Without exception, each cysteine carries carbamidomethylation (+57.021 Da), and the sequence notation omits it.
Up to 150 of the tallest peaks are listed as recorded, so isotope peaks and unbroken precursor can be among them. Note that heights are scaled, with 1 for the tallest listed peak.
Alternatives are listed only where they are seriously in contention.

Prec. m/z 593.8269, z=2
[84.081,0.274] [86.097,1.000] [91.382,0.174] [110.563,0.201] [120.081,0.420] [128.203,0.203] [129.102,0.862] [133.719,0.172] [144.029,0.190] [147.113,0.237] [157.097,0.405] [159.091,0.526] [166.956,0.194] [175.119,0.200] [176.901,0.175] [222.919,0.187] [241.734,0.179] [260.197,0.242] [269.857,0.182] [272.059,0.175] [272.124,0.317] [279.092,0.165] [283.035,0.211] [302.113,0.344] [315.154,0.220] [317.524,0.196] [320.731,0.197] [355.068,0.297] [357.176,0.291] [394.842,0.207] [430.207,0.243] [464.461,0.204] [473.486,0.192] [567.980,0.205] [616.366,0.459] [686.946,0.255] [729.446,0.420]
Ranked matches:
1) GVDWIINEIK [99%]
PTMs: none
Chemical formula: C55H87N13O16
Bond coverage: 6 of 9
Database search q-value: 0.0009
Measured neutral mass: 1185.639 Da
Order taken from the database: G1-V2, I6-E8
Matched peaks:
84.081	imm K-NH3
86.097	imm L/I
129.102	a2
147.113	y1
157.097	b2
159.091	imm W
260.197	y2
272.124	b3
302.113	int DW
357.176	int INE
616.366	y5
729.446	y6

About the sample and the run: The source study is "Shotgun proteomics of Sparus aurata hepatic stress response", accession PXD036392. Source organism: Sparus aurata. Liver proteins extracted in urea/thiourea/CHAPS, cleaned up, SP3 digestion with Trypsin/LysC; 500 ng peptides on nanoLC (50 cm C18 EASY-Spray) coupled to Q Exactive, positive-mode DDA top-10 HCD, label-free. Experimental condition: material: liver; trial: overcrowding; time: 54 days. Cleavage enzyme: trypsin. Note that the instrument was Q Exactive.